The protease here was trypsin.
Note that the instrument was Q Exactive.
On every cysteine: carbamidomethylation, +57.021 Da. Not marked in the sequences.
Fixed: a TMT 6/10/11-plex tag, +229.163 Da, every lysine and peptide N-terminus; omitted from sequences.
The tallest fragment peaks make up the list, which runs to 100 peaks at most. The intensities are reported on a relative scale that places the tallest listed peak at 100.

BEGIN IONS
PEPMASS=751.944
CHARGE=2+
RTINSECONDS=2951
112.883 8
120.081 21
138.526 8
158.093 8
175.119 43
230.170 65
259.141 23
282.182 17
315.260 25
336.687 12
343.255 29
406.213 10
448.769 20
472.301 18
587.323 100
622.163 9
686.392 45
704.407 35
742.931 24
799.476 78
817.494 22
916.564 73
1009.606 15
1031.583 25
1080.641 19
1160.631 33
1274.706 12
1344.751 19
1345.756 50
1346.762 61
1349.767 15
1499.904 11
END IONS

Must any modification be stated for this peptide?
No modifications to list.

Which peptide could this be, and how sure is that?
LEDVLPLAFTR (99%)

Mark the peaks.
175.119 = y1 | 704.407 = y6 | 817.494 = y7 | 916.564 = y8 | 1031.583 = y9 | 1160.631 = y10 | 343.255 = b1 | 472.301 = b2 | 587.323 = b3 | 686.392 = b4 | 799.476 = b5 | 1009.606 = b7 | 1080.641 = b8 | 158.093 = y1-NH3 | 259.141 = y2-NH3 | 406.213 = y3-NH3 | 315.260 = a1 | 742.931 = parent-H2O^2+ | 282.182 = int(PLA) | 120.081 = imm. F | 230.170 = whole tag